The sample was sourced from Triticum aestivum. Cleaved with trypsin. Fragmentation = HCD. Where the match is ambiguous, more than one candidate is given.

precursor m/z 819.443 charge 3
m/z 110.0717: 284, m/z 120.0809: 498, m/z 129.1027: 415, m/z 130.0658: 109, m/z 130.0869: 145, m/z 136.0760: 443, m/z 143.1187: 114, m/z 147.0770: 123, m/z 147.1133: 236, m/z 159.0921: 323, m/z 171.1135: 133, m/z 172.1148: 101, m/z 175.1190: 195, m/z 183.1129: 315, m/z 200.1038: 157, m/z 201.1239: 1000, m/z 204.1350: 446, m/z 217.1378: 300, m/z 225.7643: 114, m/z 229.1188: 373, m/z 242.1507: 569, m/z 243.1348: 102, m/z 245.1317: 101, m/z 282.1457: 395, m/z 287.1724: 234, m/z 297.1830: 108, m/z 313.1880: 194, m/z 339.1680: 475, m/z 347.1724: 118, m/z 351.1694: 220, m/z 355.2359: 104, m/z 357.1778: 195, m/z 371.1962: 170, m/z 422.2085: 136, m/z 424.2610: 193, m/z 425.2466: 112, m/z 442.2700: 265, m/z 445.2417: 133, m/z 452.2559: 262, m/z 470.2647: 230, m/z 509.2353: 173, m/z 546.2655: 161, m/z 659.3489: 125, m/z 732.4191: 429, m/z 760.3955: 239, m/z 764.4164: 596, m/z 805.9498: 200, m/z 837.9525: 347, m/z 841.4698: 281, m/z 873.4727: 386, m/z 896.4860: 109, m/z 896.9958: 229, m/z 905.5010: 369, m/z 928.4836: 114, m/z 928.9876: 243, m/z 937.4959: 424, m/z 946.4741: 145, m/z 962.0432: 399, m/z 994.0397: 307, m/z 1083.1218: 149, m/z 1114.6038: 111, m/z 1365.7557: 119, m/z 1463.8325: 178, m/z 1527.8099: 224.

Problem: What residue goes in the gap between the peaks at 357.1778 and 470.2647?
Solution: The gap amounts to 113.0869; the matching residue is leucine or isoleucine (L/I) at residue mass 113.0841.

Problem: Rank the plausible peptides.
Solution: {"EVAGLIQAFPEERPVVVLSAM(+15.99)GK": "99%"}

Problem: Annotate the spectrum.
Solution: 120.08 imm(F); 129.10 y(1)-18; 130.09 y(1)-17; 143.12 int(VA-28); 147.11 y(1); 171.11 int(VA); 200.10 int(QA); 201.12 a(2); 204.14 y(2); 229.12 b(2); 242.15 int(IQ); 282.15 b(3)-18; 287.17 y(3)-64; 313.19 int(IQA); 339.17 b(4)-18; 347.17 int(QAF); 351.17 y(3); 355.24 int(LIQ); 357.18 b(4); 422.21 y(4); 442.27 a(5); 445.24 y(5)-64; 452.26 b(5)-18; 470.26 b(5); 509.24 y(5); 732.42 y(14)-64^2+; 760.40 b(14)-18^2+; 764.42 y(14)^2+; 805.95 y(15)-64^2+; 837.95 y(15)^2+; 841.47 y(16)-64^2+; 873.47 y(16)^2+; 905.50 y(17)-64^2+; 928.48 y(17)-18^2+; 928.99 y(17)-17^2+; 937.50 y(17)^2+; 962.04 y(18)-64^2+; 994.04 y(18)^2+; 1114.60 y(21)^2+; 1463.83 y(14)-64; 1527.81 y(14)

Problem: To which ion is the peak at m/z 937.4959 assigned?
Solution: m/z 937.4959 is y(17)^2+: the last 17 residues (QAFPEERPVVVLSAMGK), charge 2+.

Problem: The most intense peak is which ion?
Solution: The ion a(2) accounts for m/z 201.1239: the first 2 residues (EV), charge 1+, minus CO.

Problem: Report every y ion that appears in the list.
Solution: y1, y2, y3, y4, y5, y14, y15, y16, y17, y18 and y21.

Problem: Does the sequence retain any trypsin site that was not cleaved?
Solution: It has none.